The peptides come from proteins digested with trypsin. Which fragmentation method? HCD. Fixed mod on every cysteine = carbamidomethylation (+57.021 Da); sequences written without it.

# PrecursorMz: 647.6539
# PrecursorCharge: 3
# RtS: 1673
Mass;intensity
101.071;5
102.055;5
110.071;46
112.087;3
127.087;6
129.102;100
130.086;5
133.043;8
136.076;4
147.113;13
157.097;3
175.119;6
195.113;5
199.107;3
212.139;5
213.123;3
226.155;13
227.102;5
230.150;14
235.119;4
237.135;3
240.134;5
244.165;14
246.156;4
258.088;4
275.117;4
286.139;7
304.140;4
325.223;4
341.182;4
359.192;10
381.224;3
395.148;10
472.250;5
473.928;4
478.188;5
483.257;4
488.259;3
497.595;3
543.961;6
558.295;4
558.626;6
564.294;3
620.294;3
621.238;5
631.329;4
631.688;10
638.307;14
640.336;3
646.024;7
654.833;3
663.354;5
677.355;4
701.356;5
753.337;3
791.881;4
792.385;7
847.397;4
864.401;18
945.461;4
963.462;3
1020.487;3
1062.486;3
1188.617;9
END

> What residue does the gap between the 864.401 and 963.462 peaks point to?
gap=99.061; residue=valine (V); residue mass=99.068

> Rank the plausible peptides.
TKEPCHPKVPEPCHPK
Confidence: very strong

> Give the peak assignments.
147.113 (y1); 244.165 (y2); 381.224 (y3); 638.307 (y5); 864.401 (y7); 963.462 (y8); 1188.617 (y10); 791.881 (y13++); 230.150 (b2); 359.192 (b3); 753.337 (b6); 129.102 (y1-H2O); 130.086 (y1-NH3); 226.155 (y2-H2O); 945.461 (y8-H2O); 654.833 (y11-NH3++); 847.397 (y14-H2O++); 212.139 (b2-H2O); 213.123 (b2-NH3); 341.182 (b3-H2O); 325.223 (int. PKV); 395.148 (int. PCH); 620.294 (int. PCHPK); 102.055 (imm(E)); 110.071 (imm(H)); 133.043 (imm(C(cam))); 792.385 (y13++ isotope)

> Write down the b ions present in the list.
b2, b3 and b6.

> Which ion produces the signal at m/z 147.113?
m/z 147.113 = y1; the last residue (K), charge 1+.

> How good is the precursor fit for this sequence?
Calculated m/z 647.6538 implies an error of +0.1 ppm.

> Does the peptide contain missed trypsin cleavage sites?
The number of missed sites is 2: after K2 and K8.